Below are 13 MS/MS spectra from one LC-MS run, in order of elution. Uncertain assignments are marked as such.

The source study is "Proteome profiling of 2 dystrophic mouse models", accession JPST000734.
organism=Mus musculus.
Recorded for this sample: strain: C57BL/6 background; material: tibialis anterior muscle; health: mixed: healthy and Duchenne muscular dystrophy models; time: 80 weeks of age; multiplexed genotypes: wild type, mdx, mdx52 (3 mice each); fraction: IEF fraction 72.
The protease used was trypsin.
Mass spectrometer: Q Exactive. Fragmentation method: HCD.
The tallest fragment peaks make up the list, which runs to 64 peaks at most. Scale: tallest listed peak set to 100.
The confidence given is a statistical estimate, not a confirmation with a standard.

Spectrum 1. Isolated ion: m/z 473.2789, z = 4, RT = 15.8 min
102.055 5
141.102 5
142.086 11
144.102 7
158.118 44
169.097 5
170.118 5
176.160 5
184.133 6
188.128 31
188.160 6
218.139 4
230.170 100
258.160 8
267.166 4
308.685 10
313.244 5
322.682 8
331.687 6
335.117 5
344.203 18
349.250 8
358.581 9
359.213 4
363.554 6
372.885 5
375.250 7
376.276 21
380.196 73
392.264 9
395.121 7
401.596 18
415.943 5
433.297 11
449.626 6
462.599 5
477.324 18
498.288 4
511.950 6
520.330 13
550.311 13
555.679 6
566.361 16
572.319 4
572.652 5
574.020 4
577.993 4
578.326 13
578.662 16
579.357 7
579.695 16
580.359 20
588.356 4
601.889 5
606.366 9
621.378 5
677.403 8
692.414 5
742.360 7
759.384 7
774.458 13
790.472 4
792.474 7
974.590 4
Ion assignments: immonium E at 102.055; cleaved tag at 230.170; b2++ at 258.160; b3++ at 322.682; b1 at 359.213; b5+++ at 372.885; y1 at 376.276; b4++ at 380.196; y2 at 477.324; b2-NH3 at 498.288; b5-NH3++ at 550.311; y6++ at 566.361; y3-H2O at 588.356; y3 at 606.366; y4 at 677.403; b4-NH3 at 742.360; b4 at 759.384; y5 at 774.458
Ranking: {"(tmt)-EREDK(tmt)PAETK(tmt)": "99%"}
Precursor error: +2.0 ppm | Bond coverage: 9 of 9 | Observed mass: 1889.086 Da

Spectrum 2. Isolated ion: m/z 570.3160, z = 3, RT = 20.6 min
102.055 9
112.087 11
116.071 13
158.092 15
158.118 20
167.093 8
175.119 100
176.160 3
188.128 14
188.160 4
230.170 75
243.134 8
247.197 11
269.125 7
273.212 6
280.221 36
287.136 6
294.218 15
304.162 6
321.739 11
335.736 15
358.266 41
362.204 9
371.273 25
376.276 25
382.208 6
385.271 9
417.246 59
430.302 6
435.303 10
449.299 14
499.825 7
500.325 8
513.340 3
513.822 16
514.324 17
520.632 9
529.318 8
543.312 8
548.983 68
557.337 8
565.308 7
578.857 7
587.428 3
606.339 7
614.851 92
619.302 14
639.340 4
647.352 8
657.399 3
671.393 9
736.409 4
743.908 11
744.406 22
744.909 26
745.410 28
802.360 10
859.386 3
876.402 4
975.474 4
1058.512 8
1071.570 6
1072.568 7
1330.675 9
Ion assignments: immonium E at 102.055; immonium R-NH3 at 112.087; y1-NH3 at 158.092; y1 at 175.119; cleaved tag at 230.170; y2-NH3 at 287.136; b1++ at 294.218; y2 at 304.162; y3 at 417.246; precursor-CH4SO+++ at 548.983; b1 at 587.428; y5 at 619.302; y7-NH3 at 859.386; y7 at 876.402; y8 at 975.474; y9-CH4SO at 1058.512
Ranking: {"(tmt)-K(tmt)M(ox)VQESDLER": "99%"}
Precursor error: +1.8 ppm | Bond coverage: 7 of 9 | Observed mass: 1707.926 Da

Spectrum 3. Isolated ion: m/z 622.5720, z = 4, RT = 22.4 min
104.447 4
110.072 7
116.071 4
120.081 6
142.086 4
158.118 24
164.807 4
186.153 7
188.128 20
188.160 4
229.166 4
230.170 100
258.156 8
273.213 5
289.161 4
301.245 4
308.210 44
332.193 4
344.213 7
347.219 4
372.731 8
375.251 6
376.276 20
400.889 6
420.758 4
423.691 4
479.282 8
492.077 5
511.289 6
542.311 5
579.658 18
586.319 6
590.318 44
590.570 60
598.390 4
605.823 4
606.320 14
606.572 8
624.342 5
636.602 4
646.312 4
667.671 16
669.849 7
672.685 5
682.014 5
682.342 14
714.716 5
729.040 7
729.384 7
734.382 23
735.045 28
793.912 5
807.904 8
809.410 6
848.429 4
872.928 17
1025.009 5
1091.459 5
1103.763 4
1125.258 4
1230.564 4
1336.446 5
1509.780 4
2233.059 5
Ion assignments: no ion series assigned
Ranking: no peptide assigned
Observed mass: 2486.259 Da

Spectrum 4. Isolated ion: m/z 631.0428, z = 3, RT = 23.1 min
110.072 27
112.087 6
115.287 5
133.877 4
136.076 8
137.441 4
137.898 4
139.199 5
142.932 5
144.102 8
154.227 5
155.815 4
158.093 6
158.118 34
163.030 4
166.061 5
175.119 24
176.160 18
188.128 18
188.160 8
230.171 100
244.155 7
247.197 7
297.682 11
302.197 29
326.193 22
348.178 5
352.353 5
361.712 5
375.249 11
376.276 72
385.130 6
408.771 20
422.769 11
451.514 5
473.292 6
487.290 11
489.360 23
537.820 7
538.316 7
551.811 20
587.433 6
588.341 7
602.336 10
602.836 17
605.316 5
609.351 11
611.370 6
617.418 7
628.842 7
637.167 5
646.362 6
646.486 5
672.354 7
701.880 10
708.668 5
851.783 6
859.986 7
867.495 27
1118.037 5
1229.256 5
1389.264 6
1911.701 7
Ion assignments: cleaved tag at 230.171; y1 at 376.276; b3++ at 422.769; b4++ at 487.290; y2 at 489.360; b5++ at 551.811; b1 at 587.433; b6++ at 602.336; y3 at 617.418; b7-H2O++ at 628.842; b8++ at 701.880
Ranking: {"(tmt)-K(tmt)QEEETAQLK(tmt)": "98%"}
Precursor error: +1.8 ppm | Bond coverage: 8 of 9 | Observed mass: 1890.107 Da

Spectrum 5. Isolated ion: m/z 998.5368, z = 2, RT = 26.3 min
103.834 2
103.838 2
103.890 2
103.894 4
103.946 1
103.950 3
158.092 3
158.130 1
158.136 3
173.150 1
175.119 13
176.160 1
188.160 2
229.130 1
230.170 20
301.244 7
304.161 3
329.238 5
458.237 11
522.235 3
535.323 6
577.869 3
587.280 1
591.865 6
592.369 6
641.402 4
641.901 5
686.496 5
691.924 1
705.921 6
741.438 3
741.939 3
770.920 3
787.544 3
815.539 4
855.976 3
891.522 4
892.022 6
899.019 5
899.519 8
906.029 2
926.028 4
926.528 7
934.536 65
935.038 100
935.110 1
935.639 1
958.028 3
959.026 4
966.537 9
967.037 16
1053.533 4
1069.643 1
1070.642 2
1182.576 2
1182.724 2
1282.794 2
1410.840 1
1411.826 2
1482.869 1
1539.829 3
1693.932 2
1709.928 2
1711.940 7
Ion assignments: y1-NH3 at 158.092; y1 at 175.119; cleaved tag at 230.170; a1 at 301.244; y2 at 304.161; b1 at 329.238; y4-CH4SO at 458.237; y4 at 522.235; y5-CH4SO at 587.280; b2 at 686.496; a3 at 787.544; b3 at 815.539; precursor-CH4SO++ at 966.537; precursor-CH4SO++ isotope at 967.037; b6-CH4SO at 1069.643; b7-CH4SO at 1182.724; b9-CH4SO at 1410.840
Ranking: {"(tmt)-VK(tmt)EGM(ox)NIVEAM(ox)ER": "90%"}
Precursor error: +2.8 ppm | Bond coverage: 6 of 12 | Observed mass: 1995.059 Da

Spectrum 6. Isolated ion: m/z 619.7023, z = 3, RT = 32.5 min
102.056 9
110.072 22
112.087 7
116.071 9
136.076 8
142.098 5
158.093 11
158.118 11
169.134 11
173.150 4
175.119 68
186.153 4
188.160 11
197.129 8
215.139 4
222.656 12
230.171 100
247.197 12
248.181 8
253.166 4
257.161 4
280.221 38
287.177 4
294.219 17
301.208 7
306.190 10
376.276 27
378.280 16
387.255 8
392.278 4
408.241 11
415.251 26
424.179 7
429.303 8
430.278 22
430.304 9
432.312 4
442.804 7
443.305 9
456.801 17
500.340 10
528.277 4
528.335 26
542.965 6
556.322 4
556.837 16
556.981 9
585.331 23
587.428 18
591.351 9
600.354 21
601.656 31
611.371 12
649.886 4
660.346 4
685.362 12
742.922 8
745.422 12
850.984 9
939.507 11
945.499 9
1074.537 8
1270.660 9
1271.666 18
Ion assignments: immonium E at 102.056; immonium R-NH3 at 112.087; y1-NH3 at 158.093; y1 at 175.119; cleaved tag at 230.171; y2-NH3 at 257.161; b1++ at 294.219; b3++ at 392.278; y4 at 430.278; b4++ at 456.801; b6++ at 556.837; b1 at 587.428; b7-H2O++ at 591.351; b7++ at 600.354; b8++ at 649.886; b10++ at 742.922; y7 at 745.422; y9 at 945.499; y10 at 1074.537; y12 at 1270.660
Ranking: {"(tmt)-K(tmt)PVEAESVEGVVR": "99%"}
Precursor error: +4.2 ppm | Bond coverage: 9 of 12 | Observed mass: 1856.085 Da

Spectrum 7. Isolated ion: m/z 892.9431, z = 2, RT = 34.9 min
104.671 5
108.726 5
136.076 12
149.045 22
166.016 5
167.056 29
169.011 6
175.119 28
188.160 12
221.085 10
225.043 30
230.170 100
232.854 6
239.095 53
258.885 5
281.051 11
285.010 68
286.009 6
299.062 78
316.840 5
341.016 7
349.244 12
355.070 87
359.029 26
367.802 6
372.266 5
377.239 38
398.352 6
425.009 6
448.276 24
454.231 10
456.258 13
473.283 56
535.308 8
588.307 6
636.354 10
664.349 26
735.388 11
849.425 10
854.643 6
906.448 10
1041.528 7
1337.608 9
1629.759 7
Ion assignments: immonium Y at 136.076; y1 at 175.119; cleaved tag at 230.170; a1 at 349.244; b1 at 377.239; b2 at 448.276; y4-NH3 at 456.258; y4 at 473.283; b3 at 535.308; y5 at 588.307; a4 at 636.354; b4 at 664.349; b5 at 735.388; b6 at 849.425; b7 at 906.448; y12 at 1337.608
Ranking: {"(tmt)-FASEANGYQDNIAR": "99%"}
Precursor error: +1.4 ppm | Bond coverage: 10 of 13 | Observed mass: 1783.872 Da

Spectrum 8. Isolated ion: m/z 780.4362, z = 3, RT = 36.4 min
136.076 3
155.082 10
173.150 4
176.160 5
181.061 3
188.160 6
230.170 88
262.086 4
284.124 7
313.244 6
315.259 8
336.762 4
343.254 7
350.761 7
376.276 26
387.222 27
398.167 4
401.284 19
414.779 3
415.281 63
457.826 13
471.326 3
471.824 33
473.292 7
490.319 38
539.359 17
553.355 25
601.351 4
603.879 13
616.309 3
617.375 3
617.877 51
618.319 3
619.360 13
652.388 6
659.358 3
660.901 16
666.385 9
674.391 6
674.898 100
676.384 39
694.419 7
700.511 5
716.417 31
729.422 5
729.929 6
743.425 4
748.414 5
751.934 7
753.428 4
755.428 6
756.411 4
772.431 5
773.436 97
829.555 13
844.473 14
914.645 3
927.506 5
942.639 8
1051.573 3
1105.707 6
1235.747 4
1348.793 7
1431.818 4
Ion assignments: immonium Y at 136.076; PG internal at 155.082; cleaved tag at 230.170; NM(ox) internal at 262.086; PGE internal at 284.124; a1 at 315.259; b1 at 343.254; b2++ at 350.761; y1 at 376.276; y5++ at 387.222; PGEN internal at 398.167; b3++ at 415.281; b4++ at 471.824; y2-NH3 at 473.292; y2 at 490.319; b5++ at 553.355; y3-H2O at 601.351; b6++ at 617.877; y3 at 619.360; y4-NH3 at 659.358; b7-NH3++ at 666.385; b7++ at 674.898; y4 at 676.384; b2 at 700.511; b8++ at 748.414; y5-H2O at 755.428; y5-NH3 at 756.411; y5 at 773.436; b3 at 829.555; y6 at 844.473; a4 at 914.645; y7-CH4SO at 927.506; b4 at 942.639; b5 at 1105.707; b7 at 1348.793; b8-CH4SO at 1431.818
Ranking: {"(tmt)-LK(tmt)EIYENM(ox)APGENK(tmt)": "99%"}
Precursor error: +2.4 ppm | Bond coverage: 13 of 13 | Observed mass: 2338.287 Da

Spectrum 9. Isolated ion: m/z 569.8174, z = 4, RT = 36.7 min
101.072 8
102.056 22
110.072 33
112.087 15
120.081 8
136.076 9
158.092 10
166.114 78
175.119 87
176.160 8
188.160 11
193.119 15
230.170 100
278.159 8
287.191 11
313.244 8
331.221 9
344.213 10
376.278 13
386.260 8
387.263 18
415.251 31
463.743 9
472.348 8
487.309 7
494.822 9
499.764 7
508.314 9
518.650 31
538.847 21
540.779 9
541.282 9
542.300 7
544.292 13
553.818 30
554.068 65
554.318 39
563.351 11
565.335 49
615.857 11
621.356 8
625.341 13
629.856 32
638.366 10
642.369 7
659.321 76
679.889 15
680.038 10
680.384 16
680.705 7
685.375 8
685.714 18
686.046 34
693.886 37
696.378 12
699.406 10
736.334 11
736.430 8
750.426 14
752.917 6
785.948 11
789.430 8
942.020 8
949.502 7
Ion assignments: immonium Q at 101.072; immonium E at 102.056; immonium R-NH3 at 112.087; y1-NH3 at 158.092; y2++ at 166.114; y1 at 175.119; cleaved tag at 230.170; b1 at 287.191; y2 at 331.221; b2 at 415.251; y4-NH3 at 542.300; b3 at 544.292; precursor-CH4SO++++ at 553.818; precursor-CH4SO++++ isotope at 554.068; precursor-CH4SO++++ 2nd isotope at 554.318; b6++ at 565.335; b7++ at 629.856; y5-CH4SO at 642.369; b4 at 659.321; b8-NH3++ at 685.375; b8++ at 693.886; b9++ at 750.426; b10++ at 785.948
Ranking: {"(tmt)-GQEDLK(tmt)EQLAM(ox)VERR": "99%"}
Precursor error: +2.0 ppm | Bond coverage: 11 of 14 | Observed mass: 2275.240 Da

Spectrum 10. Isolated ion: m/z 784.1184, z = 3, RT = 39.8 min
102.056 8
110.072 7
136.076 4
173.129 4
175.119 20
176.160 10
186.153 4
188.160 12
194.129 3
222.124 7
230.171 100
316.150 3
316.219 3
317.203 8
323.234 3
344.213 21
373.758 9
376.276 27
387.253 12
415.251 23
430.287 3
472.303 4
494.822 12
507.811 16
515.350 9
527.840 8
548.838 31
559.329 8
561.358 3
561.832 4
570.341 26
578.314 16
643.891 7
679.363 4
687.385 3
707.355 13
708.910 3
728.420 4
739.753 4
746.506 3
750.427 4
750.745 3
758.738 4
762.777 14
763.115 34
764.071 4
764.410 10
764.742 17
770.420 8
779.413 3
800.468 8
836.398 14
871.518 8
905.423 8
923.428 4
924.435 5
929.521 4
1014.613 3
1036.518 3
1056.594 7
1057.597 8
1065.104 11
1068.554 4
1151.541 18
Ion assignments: immonium E at 102.056; cleaved tag at 230.171; b1 at 317.203; y1 at 376.276; b2 at 430.287; b3 at 559.329; y3 at 561.358; b7++ at 643.891; b4 at 687.385; precursor-CH4SO+++ at 762.777; precursor-CH4SO+++ isotope at 763.115; b5 at 800.468; y6-CH4SO at 871.518; b6 at 929.521
Ranking: {"(tmt)-SIEQLEK(tmt)EM(ox)LNGQK(tmt)": "90%"}
Precursor error: +6.4 ppm | Bond coverage: 9 of 13 | Observed mass: 2349.333 Da

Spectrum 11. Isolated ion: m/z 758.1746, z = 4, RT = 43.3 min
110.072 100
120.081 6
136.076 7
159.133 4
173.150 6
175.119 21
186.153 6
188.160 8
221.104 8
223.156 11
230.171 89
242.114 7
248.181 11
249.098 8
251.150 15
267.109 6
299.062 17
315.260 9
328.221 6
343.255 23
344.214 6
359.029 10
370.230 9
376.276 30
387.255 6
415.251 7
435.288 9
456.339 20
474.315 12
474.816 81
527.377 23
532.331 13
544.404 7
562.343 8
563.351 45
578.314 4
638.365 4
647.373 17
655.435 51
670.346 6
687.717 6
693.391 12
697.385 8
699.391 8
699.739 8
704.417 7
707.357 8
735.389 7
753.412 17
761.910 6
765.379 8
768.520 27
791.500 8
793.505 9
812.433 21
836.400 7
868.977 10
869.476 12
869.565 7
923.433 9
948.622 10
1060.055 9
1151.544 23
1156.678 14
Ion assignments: immonium H at 110.072; HL-CO internal at 223.156; cleaved tag at 230.171; EH-H2O internal at 249.098; HL internal at 251.150; EH internal at 267.109; a1 at 315.260; b1 at 343.255; y1 at 376.276; b2 at 456.339; y4++ at 474.816; b3 at 527.377; y5++ at 532.331; b10-H2O++ at 638.365; b10++ at 647.373; b4 at 655.435; y8++ at 697.385; y9++ at 761.910; b5 at 768.520; y10++ at 812.433; y11++ at 868.977; y11++ isotope at 869.476; b6 at 869.565; y4 at 948.622; b9 at 1156.678
Ranking: {"(tmt)-ILAQITGTEHLTESENDNTK(tmt)K(tmt)": "99%"}
Precursor error: +1.4 ppm | Bond coverage: 14 of 20 | Observed mass: 3028.669 Da

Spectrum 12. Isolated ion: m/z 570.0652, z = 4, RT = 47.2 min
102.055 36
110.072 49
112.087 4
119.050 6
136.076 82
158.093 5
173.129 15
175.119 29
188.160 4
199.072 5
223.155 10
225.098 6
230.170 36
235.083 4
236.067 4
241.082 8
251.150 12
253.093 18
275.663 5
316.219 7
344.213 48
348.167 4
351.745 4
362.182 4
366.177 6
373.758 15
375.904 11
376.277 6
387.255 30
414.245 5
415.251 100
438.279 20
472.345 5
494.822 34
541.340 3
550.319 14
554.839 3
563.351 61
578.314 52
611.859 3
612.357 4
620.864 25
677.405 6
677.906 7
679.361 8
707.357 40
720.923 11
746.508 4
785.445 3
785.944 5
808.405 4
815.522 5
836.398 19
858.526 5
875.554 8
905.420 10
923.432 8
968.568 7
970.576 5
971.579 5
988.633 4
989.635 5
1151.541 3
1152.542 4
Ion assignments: no ion series assigned
Ranking: none found
Observed mass: 2276.232 Da

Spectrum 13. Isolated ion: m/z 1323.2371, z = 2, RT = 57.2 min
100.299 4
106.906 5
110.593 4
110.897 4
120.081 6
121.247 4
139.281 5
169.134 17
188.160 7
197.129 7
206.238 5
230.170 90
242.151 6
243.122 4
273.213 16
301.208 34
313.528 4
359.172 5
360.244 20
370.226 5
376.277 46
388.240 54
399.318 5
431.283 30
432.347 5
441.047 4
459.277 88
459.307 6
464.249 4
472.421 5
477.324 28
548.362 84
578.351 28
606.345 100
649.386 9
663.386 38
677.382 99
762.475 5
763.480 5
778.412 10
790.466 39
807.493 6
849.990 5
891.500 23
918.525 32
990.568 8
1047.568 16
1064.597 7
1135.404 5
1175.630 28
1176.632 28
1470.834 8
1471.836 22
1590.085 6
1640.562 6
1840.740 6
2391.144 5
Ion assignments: immonium F at 120.081; PV-CO internal at 169.134; PV internal at 197.129; cleaved tag at 230.170; LQ internal at 242.151; a1 at 273.213; b1 at 301.208; a2 at 360.244; b2-H2O at 370.226; y1 at 376.277; b2 at 388.240; a3 at 431.283; b3 at 459.277; y2 at 477.324; y3 at 548.362; a4 at 578.351; b4 at 606.345; a5 at 649.386; y4 at 663.386; b5 at 677.382; a6 at 762.475; y5 at 778.412; b6 at 790.466; y6 at 891.500; b7 at 918.525; y7 at 990.568; b8 at 1047.568; b9 at 1175.630; b9 isotope at 1176.632
Ranking: {"(tmt)-ASAFALQEQPVVNAVIDDATK(tmt)": "99%"}
Precursor error: +4.5 ppm | Bond coverage: 16 of 20 | Observed mass: 2644.460 Da